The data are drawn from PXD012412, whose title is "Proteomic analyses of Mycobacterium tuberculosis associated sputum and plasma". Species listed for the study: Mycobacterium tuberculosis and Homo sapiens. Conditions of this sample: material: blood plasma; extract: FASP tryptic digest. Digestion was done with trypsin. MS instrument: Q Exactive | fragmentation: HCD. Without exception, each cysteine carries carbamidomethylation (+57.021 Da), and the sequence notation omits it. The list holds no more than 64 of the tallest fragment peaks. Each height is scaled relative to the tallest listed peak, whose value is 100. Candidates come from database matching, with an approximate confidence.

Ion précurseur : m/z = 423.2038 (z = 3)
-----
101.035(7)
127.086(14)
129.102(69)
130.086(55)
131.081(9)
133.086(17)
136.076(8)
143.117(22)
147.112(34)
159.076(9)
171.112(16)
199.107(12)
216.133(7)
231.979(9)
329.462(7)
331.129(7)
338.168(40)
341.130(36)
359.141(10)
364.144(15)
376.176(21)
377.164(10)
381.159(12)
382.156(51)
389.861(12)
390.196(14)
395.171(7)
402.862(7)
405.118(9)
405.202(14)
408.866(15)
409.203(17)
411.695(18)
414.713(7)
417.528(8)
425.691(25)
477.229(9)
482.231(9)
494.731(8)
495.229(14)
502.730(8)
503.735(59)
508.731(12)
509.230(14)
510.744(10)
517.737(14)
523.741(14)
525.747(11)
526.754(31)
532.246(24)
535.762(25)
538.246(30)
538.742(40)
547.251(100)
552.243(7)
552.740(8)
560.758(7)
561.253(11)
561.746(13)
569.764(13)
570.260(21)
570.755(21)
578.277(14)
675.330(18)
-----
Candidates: no peptide assigned